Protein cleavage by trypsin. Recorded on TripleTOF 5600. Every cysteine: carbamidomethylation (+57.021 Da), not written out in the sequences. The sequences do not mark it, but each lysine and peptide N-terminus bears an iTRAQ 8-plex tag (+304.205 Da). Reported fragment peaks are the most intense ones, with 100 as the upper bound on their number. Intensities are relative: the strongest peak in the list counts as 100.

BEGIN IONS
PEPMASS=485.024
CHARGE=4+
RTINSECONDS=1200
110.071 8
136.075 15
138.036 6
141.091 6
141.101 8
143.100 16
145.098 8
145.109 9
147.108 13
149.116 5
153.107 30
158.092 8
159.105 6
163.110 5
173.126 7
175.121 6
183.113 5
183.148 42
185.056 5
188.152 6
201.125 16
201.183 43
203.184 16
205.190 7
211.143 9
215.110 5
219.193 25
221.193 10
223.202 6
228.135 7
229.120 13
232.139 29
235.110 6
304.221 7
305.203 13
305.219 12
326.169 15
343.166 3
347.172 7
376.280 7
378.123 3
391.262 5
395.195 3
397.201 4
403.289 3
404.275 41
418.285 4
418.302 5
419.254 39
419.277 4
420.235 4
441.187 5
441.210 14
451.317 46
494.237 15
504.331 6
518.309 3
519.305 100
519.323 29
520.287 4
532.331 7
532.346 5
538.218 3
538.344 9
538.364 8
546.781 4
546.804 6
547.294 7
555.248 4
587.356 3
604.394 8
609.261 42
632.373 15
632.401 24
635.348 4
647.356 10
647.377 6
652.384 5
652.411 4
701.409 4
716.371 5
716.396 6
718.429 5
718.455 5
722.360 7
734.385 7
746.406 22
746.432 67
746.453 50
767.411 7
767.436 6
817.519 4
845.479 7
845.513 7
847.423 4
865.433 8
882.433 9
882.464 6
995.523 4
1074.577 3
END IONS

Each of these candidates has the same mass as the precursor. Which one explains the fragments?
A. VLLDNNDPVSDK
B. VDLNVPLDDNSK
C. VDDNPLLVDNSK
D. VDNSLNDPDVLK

Answer: B (VDLNVPLDDNSK).

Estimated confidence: 0.99
Assignments:
326.169,internal PLD
376.280,a1
404.275,b1
451.317,y1
519.305,b2
538.344,y2
546.804,y7++
604.394,a3
632.401,b3
652.384,y3
746.432,b4
767.411,y4
845.513,b5
865.433,y5-NH3
882.433,y5
995.523,y6
1074.577,y7-H2O